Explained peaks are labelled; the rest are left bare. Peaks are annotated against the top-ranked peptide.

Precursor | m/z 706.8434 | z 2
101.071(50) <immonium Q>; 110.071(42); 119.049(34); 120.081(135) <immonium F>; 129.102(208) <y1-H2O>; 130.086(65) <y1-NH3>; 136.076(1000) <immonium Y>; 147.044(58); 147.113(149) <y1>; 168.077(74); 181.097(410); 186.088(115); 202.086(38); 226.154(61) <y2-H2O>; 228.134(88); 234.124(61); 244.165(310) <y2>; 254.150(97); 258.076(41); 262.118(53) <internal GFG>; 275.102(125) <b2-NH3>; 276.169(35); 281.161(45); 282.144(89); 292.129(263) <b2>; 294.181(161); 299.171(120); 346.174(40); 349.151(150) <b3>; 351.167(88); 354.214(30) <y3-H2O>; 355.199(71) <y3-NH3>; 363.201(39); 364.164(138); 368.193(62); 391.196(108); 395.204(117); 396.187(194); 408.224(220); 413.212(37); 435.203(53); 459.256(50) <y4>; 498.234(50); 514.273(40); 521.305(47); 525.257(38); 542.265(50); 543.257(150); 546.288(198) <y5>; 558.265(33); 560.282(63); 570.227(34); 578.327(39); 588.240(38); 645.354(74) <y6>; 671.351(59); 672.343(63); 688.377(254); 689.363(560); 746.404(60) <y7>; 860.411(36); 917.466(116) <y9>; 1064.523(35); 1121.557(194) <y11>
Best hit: YQGFGNTVSSQPK 99%
Modified residues: none
Elemental formula: C62H93N17O21
Precursor error: -0.7 ppm
Protein match: Zinc finger protein gcs1 (NCU07734, Q7S8Q7)
Organism: Neurospora crassa

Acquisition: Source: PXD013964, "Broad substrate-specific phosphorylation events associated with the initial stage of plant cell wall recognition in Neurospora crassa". Source organism: Neurospora crassa. Sample conditions: strain: FGSC 2489; genotype: wild type; medium: Vogel's salts, pre-grown on 2% sucrose; treatment: glucomannodextrins; dose: 2 mM; time: 2 minute. Proteins were proteolysed with trypsin. Instrument of acquisition: Q Exactive.